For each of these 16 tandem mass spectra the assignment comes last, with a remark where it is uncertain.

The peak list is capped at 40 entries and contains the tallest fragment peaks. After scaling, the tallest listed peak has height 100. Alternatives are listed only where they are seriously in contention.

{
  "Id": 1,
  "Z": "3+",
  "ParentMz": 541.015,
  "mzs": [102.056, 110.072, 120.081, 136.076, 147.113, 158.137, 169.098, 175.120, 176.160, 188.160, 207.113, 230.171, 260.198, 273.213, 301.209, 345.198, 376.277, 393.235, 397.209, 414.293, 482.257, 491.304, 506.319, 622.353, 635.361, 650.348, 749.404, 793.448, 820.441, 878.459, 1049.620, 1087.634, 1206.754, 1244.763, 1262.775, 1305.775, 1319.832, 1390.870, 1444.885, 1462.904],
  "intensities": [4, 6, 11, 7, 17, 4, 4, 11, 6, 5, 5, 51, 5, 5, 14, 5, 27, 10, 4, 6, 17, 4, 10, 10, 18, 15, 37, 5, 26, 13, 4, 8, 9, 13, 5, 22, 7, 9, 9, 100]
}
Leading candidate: (+229.16)-AISSAK(+229.16)LDK(+229.16) with an M+1 precursor, 0.95
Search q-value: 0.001
Observed mass: 1620.023 Da (M+1 peak)
Stretches of unproven order: S3-L7
Peak assignments: y1 = 376.277 | y2 = 491.304 | y7 = 1206.754 | y8 = 1319.832 | b1 = 301.209 | b2 = 414.293 | b8 = 1244.763 | a1 = 273.213 | intact tag = 230.171

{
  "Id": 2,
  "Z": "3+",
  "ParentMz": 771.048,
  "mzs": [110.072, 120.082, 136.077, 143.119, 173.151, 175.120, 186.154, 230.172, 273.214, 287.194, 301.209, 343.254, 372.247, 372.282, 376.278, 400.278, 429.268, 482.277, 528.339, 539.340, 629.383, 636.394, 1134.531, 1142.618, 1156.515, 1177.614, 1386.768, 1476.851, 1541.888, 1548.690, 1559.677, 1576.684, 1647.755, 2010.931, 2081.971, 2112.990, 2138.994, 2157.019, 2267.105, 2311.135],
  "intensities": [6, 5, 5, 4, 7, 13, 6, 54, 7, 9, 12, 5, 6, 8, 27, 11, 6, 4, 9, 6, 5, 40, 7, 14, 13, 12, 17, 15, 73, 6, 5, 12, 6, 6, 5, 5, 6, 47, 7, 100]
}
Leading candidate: (+229.16)-AAGVTC(+57.02)ETDMTTSVPYK(+229.16), carrying a sodium ion in place of a proton (+21.982 Da) at an undetermined site, 0.90
Observed mass: 2310.122 Da
Peak assignments: y1 = 376.278 | y2 = 539.340 | y3 = 636.394 | y16 = 2010.931 | b1 = 301.209 | b2 = 372.247 | b3 = 429.268 | b4 = 528.339 | b5 = 629.383 | b9 = 1156.515 | b13 = 1576.684 | a1 = 273.214 | a13 = 1548.690 | p = 2311.135 | immonium Y = 136.077 | intact tag = 230.172

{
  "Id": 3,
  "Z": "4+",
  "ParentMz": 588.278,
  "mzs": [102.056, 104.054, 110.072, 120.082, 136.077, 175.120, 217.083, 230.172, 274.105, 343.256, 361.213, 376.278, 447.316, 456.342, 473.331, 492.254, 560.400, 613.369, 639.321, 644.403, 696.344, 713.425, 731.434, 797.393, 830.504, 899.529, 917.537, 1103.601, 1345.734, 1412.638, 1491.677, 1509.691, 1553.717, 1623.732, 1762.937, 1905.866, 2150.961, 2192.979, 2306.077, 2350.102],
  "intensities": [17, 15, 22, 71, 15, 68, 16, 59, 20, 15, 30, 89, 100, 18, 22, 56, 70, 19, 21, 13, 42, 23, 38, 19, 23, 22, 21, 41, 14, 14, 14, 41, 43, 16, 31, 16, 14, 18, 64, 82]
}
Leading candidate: (+229.16)-MMFGTPC(+57.02)APYTVNPVLER plus a calcium ion in place of two protons (+37.947 Da), site not determined, 0.40
Observed mass: 2349.083 Da
Peak assignments: y1 = 175.120 | y13 = 1553.717 | b1 = 361.213 | b2 = 492.254 | b3 = 639.321 | b4 = 696.344 | b5 = 797.393 | p = 2350.102 | immonium M = 104.054 | immonium F = 120.082 | immonium Y = 136.077 | intact tag = 230.172

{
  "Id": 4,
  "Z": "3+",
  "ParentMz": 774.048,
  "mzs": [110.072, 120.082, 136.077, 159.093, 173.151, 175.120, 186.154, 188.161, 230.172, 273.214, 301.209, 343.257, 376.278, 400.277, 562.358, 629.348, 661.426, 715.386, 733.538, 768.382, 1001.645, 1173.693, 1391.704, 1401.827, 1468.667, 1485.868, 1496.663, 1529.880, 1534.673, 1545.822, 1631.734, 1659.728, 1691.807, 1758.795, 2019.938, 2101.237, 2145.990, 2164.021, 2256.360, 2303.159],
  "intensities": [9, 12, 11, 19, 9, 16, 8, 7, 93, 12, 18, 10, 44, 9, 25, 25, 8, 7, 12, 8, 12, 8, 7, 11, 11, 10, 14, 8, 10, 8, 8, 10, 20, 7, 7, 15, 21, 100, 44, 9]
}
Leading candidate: (+229.16)-AVNDNWGNGTSEYVWK(+229.16) plus a sodium ion in place of a proton (+21.982 Da), site not determined, 0.90
Observed mass: 2319.122 Da
Peak assignments: y1 = 376.278 | y2 = 562.358 | y3 = 661.426 | y12 = 1691.807 | y15 = 2019.938 | b1 = 301.209 | b2 = 400.277 | b4 = 629.348 | b12 = 1496.663 | b13 = 1659.728 | b14 = 1758.795 | a1 = 273.214 | a12 = 1468.667 | a13 = 1631.734 | p-NH3+++ = 768.382 | immonium Y = 136.077 | immonium W = 159.093 | intact tag = 230.172

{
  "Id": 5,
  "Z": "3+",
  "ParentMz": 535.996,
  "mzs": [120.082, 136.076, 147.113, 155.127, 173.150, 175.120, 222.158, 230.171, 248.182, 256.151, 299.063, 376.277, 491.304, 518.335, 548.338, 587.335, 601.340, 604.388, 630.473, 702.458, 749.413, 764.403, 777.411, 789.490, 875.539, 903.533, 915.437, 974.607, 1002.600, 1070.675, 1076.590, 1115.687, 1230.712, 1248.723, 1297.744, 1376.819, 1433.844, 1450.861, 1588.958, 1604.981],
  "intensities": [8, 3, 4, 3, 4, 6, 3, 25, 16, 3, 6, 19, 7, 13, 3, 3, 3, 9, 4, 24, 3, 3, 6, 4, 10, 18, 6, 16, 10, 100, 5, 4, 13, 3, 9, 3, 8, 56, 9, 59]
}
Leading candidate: (+229.16)-K(+229.16)DSNVLDK(+229.16), 0.99
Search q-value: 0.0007
Observed mass: 1604.966 Da
Cleavage: one end was not made by the enzyme
Stretches of unproven order: K1-D2
Peak assignments: y1 = 376.277 | y2 = 491.304 | y3 = 604.388 | b2 = 702.458 | b3 = 789.490 | b4 = 903.533 | b5 = 1002.600 | b6 = 1115.687 | b7 = 1230.712 | a4 = 875.539 | a5 = 974.607 | intact tag = 230.171

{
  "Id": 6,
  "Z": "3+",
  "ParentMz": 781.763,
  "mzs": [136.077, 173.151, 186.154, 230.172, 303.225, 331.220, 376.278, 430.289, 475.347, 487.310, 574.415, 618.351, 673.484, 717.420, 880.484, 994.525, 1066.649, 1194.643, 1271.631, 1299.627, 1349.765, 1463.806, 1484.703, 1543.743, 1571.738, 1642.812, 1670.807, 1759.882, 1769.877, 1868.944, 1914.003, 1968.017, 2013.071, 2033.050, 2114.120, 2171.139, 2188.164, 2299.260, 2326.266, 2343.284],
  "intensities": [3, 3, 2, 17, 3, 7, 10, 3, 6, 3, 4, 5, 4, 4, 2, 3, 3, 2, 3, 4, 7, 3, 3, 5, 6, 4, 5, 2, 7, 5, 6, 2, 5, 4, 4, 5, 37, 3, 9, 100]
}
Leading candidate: (+229.16)-TVGMVYNPGEANSVVVVK(+229.16), carrying a sodium ion in place of a proton (+21.982 Da) at an undetermined site, 0.90
Observed mass: 2342.267 Da
Peak assignments: y1 = 376.278 | y2 = 475.347 | y3 = 574.415 | y4 = 673.484 | y11 = 1349.765 | y12 = 1463.806 | y16 = 1914.003 | y17 = 2013.071 | b1 = 331.220 | b2 = 430.289 | b3 = 487.310 | b4 = 618.351 | b5 = 717.420 | b6 = 880.484 | b7 = 994.525 | b10 = 1299.627 | b12 = 1484.703 | b13 = 1571.738 | b14 = 1670.807 | b15 = 1769.877 | b16 = 1868.944 | b17 = 1968.017 | a1 = 303.225 | a10 = 1271.631 | a13 = 1543.743 | a14 = 1642.812 | p = 2343.284 | immonium Y = 136.077 | intact tag = 230.172

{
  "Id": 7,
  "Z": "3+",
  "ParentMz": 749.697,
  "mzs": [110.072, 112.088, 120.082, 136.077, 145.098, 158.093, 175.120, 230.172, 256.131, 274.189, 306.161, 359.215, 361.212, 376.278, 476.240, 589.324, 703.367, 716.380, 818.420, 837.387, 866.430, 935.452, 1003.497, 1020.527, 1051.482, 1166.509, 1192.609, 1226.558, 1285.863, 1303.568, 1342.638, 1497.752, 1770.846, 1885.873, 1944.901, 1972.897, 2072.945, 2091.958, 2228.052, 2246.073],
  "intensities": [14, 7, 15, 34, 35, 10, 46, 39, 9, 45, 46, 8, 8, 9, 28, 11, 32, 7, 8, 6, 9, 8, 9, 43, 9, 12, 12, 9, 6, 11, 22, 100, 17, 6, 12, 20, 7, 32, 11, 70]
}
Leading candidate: (+229.16)-MDLNYSASDNAFREEVR with an M+1 precursor, 0.99
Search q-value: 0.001
Observed mass: 2246.069 Da (M+1 peak)
Stretches of unproven order: S6-D9, N10-E15
Peak assignments: y1 = 175.120 | y2 = 274.189 | y8 = 1020.527 | y15 = 1770.846 | y16 = 1885.873 | b1 = 361.212 | b2 = 476.240 | b3 = 589.324 | b4 = 703.367 | b5 = 866.430 | b9 = 1226.558 | b15 = 1972.897 | y1-NH3 = 158.093 | y6-NH3 = 818.420 | y8-NH3 = 1003.497 | b6-H2O = 935.452 | a15 = 1944.901 | p = 2246.073 | immonium R-NH3 = 112.088 | immonium F = 120.082 | immonium Y = 136.077 | intact tag = 230.172

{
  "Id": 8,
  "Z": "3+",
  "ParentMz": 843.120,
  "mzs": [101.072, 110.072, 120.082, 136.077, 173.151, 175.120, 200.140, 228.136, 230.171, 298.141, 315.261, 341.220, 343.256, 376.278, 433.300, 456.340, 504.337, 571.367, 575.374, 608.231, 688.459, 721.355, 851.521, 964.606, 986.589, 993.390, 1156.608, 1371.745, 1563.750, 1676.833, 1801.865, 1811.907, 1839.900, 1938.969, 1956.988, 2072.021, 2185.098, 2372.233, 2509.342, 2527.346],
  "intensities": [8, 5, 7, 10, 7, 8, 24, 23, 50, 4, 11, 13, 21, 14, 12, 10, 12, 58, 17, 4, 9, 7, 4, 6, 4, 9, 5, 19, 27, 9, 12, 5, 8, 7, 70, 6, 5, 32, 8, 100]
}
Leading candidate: (+229.16)-LIDPASNTDAAQDLYIAAGK(+229.16) and a sodium ion in place of a proton (+21.982 Da), position not fixed by the fragments, 0.90
Observed mass: 2526.338 Da
Peak assignments: y1 = 376.278 | y2 = 433.300 | y3 = 504.337 | y4 = 575.374 | y5 = 688.459 | y6 = 851.521 | y7 = 964.606 | y11 = 1371.745 | y17 = 1956.988 | y18 = 2072.021 | y19 = 2185.098 | b1 = 343.256 | b2 = 456.340 | b3 = 571.367 | b9 = 1156.608 | b13 = 1563.750 | b14 = 1676.833 | b15 = 1839.900 | y17-H2O = 1938.969 | a1 = 315.261 | a15 = 1811.907 | p = 2527.346 | immonium Q = 101.072 | immonium Y = 136.077 | intact tag = 230.171

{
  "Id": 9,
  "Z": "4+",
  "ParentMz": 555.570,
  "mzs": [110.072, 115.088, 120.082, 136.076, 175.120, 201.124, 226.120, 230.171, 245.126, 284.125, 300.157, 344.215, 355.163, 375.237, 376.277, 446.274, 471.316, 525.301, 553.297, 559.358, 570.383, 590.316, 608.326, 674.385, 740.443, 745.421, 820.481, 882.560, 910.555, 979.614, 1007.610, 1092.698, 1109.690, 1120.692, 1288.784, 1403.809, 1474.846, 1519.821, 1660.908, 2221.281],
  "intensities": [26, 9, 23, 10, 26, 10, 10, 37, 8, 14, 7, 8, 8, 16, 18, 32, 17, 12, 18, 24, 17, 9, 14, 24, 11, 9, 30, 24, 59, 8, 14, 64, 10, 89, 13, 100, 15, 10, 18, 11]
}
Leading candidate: (+229.16)-EH(+57.02)K(+229.16)PLPADAADLALSR, 0.75
Observed mass: 2218.251 Da
Peak assignments: y1 = 175.120 | y3 = 375.237 | y4 = 446.274 | y5 = 559.358 | y6 = 674.385 | y7 = 745.421 | b2 = 553.297 | b3 = 910.555 | b4 = 1007.610 | b5 = 1120.692 | b7 = 1288.784 | b8 = 1403.809 | b9 = 1474.846 | b11 = 1660.908 | y2-NH3 = 245.126 | a2 = 525.301 | a3 = 882.560 | a4 = 979.614 | a5 = 1092.698 | internal LS = 201.124 | internal PAD = 284.125 | internal ADL = 300.157 | internal PADA = 355.163 | immonium H = 110.072 | intact tag = 230.171

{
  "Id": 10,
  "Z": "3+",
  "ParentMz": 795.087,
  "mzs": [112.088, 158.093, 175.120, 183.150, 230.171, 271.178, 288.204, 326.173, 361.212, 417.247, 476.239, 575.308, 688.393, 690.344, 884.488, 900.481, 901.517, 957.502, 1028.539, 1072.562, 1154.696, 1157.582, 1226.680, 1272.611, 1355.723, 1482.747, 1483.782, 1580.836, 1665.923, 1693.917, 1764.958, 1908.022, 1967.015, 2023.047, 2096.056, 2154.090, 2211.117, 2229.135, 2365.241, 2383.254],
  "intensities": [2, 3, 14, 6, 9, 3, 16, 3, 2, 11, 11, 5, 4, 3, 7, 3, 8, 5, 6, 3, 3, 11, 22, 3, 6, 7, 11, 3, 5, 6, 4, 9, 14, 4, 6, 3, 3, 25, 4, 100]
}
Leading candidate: (+229.16)-MDVLGRPIDEAGPIASDELR, 0.99
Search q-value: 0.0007
Observed mass: 2382.239 Da
Cleavage: one end was not made by the enzyme
Stretches of unproven order: G5-R6, P7-I8, S16-D17
Peak assignments: y1 = 175.120 | y2 = 288.204 | y3 = 417.247 | y6 = 690.344 | y8 = 900.481 | y9 = 957.502 | y10 = 1028.539 | y11 = 1157.582 | y12 = 1272.611 | y14 = 1482.747 | y18 = 1908.022 | y19 = 2023.047 | b1 = 361.212 | b2 = 476.239 | b3 = 575.308 | b4 = 688.393 | b6 = 901.517 | b9 = 1226.680 | b10 = 1355.723 | b12 = 1483.782 | b13 = 1580.836 | b14 = 1693.917 | b15 = 1764.958 | b17 = 1967.015 | b18 = 2096.056 | y1-NH3 = 158.093 | y2-NH3 = 271.178 | b6-NH3 = 884.488 | a14 = 1665.923 | p = 2383.254 | internal PID = 326.173 | immonium R-NH3 = 112.088 | intact tag = 230.171

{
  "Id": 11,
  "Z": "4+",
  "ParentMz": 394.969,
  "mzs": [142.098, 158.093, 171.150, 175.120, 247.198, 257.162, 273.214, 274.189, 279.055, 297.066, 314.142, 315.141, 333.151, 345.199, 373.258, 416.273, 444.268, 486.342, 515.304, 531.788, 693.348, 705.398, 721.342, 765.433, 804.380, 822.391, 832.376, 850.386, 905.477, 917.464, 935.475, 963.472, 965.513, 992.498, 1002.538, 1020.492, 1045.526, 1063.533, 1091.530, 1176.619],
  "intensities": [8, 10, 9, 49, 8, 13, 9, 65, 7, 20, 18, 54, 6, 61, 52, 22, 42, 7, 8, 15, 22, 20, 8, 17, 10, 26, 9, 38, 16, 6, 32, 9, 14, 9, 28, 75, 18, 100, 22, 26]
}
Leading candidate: (+229.16)-DVAPAELGALVVR, carrying a calcium ion in place of two protons (+37.947 Da) at an undetermined site, 0.90
Observed mass: 1575.847 Da
Peak assignments: y1 = 175.120 | y2 = 274.189 | y3 = 373.258 | y4 = 486.342 | y9 = 965.513 | y10++ = 531.788 | b1 = 345.199 | b2 = 444.268 | b3 = 515.304 | b6 = 850.386 | b7 = 963.472 | b8 = 1020.492 | b9 = 1091.530 | y1-NH3 = 158.093 | y2-NH3 = 257.162 | b6-H2O = 832.376 | a2 = 416.273 | a6 = 822.391 | a7 = 935.475 | a8 = 992.498 | a9 = 1063.533

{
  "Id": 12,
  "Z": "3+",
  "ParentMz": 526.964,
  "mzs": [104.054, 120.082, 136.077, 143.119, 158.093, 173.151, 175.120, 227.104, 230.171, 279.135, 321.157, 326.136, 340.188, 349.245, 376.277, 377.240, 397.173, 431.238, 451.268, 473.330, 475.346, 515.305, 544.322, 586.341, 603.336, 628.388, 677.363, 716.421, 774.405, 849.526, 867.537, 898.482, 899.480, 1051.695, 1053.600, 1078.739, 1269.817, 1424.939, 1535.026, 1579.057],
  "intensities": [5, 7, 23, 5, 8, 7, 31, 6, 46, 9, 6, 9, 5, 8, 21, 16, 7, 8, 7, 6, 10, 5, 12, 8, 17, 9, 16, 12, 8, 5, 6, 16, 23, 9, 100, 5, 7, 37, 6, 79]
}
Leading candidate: (+229.16)-LQ(+0.98)NMGAQMVK(+229.16), 0.25; else (+229.16)-LQN(+0.98)MGAQMVK(+229.16), 0.25
These differ only in where the modification sits.
Observed mass: 1577.870 Da
Peak assignments, taking the likeliest candidate: y1 = 376.277 | y2 = 475.346 | b3 = 586.341 | b5 = 774.405 | immonium M = 104.054 | intact tag = 230.171

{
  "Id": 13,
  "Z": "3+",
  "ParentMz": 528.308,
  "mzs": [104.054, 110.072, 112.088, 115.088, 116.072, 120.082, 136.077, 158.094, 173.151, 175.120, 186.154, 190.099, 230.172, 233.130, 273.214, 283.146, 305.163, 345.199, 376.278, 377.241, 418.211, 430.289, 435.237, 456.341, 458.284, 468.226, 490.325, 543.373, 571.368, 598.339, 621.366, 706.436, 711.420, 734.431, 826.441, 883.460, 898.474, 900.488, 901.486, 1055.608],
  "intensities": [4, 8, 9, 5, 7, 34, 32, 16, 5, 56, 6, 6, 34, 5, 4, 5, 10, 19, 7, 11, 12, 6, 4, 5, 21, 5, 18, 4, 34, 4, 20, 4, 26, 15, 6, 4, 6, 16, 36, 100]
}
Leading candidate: (+229.16)-DILYFRVDRR with an M+1 precursor, 0.98
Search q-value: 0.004
Observed mass: 1581.902 Da (M+1 peak)
Stretches of unproven order: F5-R9
Peak assignments: y1 = 175.120 | b1 = 345.199 | b2 = 458.284 | b3 = 571.368 | b4 = 734.431 | y1-NH3 = 158.094 | a2 = 430.289 | a3 = 543.373 | a4 = 706.436 | immonium R-NH3 = 112.088 | immonium F = 120.082 | immonium Y = 136.077 | intact tag = 230.172

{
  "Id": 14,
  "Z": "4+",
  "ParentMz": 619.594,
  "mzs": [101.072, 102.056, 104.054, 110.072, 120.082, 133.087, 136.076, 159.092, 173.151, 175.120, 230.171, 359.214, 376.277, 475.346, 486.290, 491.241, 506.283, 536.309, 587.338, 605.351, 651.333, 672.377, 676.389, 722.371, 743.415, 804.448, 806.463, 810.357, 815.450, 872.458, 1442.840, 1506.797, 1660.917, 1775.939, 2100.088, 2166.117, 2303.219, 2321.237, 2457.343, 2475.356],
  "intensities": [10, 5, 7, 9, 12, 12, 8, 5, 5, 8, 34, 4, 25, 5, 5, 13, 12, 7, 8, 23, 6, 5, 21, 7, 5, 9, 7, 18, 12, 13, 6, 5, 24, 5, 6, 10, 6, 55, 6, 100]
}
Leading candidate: none found
Observed mass: 2474.347 Da

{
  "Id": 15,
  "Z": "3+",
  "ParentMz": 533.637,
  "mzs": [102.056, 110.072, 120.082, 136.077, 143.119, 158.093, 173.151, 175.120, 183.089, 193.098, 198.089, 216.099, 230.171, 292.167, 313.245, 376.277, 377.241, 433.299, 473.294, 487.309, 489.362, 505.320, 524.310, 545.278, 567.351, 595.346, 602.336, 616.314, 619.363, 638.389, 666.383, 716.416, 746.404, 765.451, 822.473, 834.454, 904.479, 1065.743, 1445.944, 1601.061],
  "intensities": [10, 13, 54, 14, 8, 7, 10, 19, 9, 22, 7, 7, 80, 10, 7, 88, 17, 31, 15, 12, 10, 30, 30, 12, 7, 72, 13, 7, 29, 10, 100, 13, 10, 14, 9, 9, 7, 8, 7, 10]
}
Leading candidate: (+229.16)-FFAAVGGTNEK(+229.16), 0.99
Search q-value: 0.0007
Observed mass: 1597.889 Da
Cleavage: one end was not made by the enzyme
Stretches of unproven order: G7-T8
Peak assignments: y1 = 376.277 | y2 = 505.320 | y3 = 619.363 | y6 = 834.454 | b1 = 377.241 | b2 = 524.310 | b3 = 595.346 | b4 = 666.383 | b5 = 765.451 | b6 = 822.473 | y2-H2O = 487.309 | y3-NH3 = 602.336 | a3 = 567.351 | a4 = 638.389 | internal TN-H2O = 198.089 | internal TN = 216.099 | immonium E = 102.056 | immonium F = 120.082 | intact tag = 230.171

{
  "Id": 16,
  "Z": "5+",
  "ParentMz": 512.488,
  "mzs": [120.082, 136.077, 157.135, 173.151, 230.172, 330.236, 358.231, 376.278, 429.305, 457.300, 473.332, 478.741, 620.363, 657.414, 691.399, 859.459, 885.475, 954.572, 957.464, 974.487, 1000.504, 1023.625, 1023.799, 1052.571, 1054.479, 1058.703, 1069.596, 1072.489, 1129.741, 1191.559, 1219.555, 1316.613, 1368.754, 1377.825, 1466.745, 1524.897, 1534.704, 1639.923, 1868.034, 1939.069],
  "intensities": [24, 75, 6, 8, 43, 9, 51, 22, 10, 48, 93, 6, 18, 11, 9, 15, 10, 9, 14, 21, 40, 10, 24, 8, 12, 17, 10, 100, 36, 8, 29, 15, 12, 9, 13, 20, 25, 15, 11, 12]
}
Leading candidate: (+229.16)-QVYALDDFPLAIK(+229.16)DPK(+229.16) and a calcium ion in place of two protons (+37.947 Da), position not fixed by the fragments, 0.90
Observed mass: 2557.404 Da
Peak assignments: y1 = 376.278 | y2 = 473.332 | y5 = 1058.703 | y6 = 1129.741 | y10 = 1639.923 | y12 = 1868.034 | y13 = 1939.069 | b1 = 358.231 | b2 = 457.300 | b3 = 620.363 | b4 = 691.399 | b7 = 1072.489 | b8 = 1219.555 | b9 = 1316.613 | b7-H2O = 1054.479 | a1 = 330.236 | a2 = 429.305 | a8 = 1191.559 | internal AIK(+229.16)D = 657.414 | immonium F = 120.082 | immonium Y = 136.077 | intact tag = 230.172

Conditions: Organism(s): Cupriavidus necator H16. The study examines how Cupriavidus necator H16 responds to nitrogen limitation, which induces PHA bioplastic production. Cells were grown 48 h in minimal gluconate medium with full or limited ammonium. They were compared by expression proteomics and by TMT-labelled thermal proteome profiling of intact cells across a heat gradient. Proteins were cut into peptides with trypsin. For these measurements the instrument was Q Exactive. Fragment peaks have been charge-reduced to 1+ wherever their charge could be determined.